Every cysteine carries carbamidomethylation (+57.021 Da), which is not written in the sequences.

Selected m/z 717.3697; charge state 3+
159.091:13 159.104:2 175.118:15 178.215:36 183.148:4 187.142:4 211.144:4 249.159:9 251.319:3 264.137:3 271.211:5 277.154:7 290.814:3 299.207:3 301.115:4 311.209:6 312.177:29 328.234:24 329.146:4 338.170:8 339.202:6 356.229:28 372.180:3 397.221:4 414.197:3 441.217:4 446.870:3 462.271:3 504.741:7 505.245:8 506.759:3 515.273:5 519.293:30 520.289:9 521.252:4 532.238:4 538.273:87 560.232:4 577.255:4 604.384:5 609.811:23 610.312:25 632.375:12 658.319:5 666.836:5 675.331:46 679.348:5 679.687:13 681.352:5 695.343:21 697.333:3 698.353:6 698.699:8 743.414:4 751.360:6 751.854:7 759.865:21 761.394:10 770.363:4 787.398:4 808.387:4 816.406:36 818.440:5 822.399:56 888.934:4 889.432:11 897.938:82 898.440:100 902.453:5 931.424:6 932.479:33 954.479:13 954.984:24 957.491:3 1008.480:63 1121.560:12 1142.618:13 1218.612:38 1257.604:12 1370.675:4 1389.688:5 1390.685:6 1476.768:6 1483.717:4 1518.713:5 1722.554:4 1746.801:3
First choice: K(gg)LYLEGNPLWFHPEHR
Estimated probability: 99%
PTMs: a diglycine remnant of ubiquitin on K1
Elemental formula: C101H144N28O25
Precursor mass error: +0.7 ppm
Intensity explained: 82%
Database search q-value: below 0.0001
Neutral mass: 2149.087 Da
Residues whose order the peaks leave open: none
Peak identities: 898.44 = y14(2+)+i, 538.27 = y4, 897.94 = y14(2+), 1008.48 = y7, 822.40 = y6, 675.33 = y5, 1218.61 = y9, 816.41 = y13(2+), 932.48 = b7, 519.29 = b3, 312.18 = y2, 356.23 = b2, 610.31 = y9(2+)+i, 954.98 = y15(2+)+i, 328.23 = a2, 609.81 = y9(2+), 759.87 = y12(2+), 695.34 = y11(2+), 175.12 = y1, 1142.62 = b9, 159.09 = imm. W, 954.48 = y15(2+), 632.38 = b4, 1121.56 = y8, 889.43 = y14-NH3(2+), 249.16 = internal-LY-CO, 505.25 = y7(2+)+i, 338.17 = y5(2+), 277.15 = internal-LY, 504.74 = y7(2+), 339.20 = b2-NH3, 1390.69 = y11+i, 515.27 = b8(2+), 666.84 = y10(2+), 658.32 = y10-NH3(2+), 1389.69 = y11, 818.44 = b6, 1518.71 = y12, 604.38 = a4, 681.35 = internal-PLWFH, 397.22 = internal-PLW, 301.12 = internal-EGN, 441.22 = y3, 888.93 = y14-H2O(2+), 183.15 = internal-PL-CO, 211.14 = internal-PL, 743.41 = b5-H2O, 506.76 = b8-NH3(2+), 414.20 = internal-LEGN

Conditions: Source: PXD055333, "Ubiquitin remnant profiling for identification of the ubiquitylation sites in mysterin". Organism: Homo sapiens. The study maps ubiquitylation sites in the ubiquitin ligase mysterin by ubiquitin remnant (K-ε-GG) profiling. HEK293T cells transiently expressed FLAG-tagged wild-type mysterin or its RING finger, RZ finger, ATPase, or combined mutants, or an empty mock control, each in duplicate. Sample details: strain: HEK293T; material: cells; extract: K-ε-GG ubiquitin remnant peptide enrichment. The digestion used trypsin. Run on Orbitrap Fusion Lumos, fragmented with HCD.